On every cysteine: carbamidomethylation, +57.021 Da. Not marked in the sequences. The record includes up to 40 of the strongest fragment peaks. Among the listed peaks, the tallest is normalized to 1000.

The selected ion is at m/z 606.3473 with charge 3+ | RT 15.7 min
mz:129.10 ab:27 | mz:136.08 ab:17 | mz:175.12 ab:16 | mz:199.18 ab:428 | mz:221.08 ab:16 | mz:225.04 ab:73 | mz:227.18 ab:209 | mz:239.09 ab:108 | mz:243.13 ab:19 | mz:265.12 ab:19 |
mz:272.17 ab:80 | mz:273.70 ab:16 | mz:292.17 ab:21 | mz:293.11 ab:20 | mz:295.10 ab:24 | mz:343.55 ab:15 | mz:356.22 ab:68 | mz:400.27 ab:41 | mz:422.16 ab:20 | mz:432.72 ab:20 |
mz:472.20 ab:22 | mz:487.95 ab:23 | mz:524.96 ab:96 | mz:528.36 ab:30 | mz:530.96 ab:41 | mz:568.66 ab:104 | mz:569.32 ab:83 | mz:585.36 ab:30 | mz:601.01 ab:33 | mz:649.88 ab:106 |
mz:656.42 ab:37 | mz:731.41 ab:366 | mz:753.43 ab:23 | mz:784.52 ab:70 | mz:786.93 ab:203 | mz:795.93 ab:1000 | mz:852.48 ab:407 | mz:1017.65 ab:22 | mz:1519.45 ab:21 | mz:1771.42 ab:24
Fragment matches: 175.12 y_1 +R, 272.17 y_2 +P, 400.27 y_3 +K, 528.36 y_4 +K, 656.42 y_5 +Q, 784.52 y_6 +K, 585.36 y_9^2 +EQK, 649.88 y_10^2 +E, 731.41 y_11^2 +Y, 487.95 y_11^3, 795.93 y_12^2 +E, 530.96 y_12^3, 852.48 y_13^2 +L, 568.66 y_13^3, 227.18 b_2 +IL, 356.22 b_3 +E, 786.93 y_12-H2O^2, 199.18 a_2, 243.13 internal LE, 265.12 internal EY-CO, 293.11 internal EY, 422.16 internal EYE, 136.08 immonium Y
Ranking:
* ILEYEEQKKQKKPR 99%
Chemical formula: C81H137N23O24
Mass error: -0.3 ppm
Share of listed intensity explained: 84%
Protein's organism: Homo sapiens

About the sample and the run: The biological source of the sample is Homo sapiens. Protein cleavage by trypsin. The fragments were produced by HCD.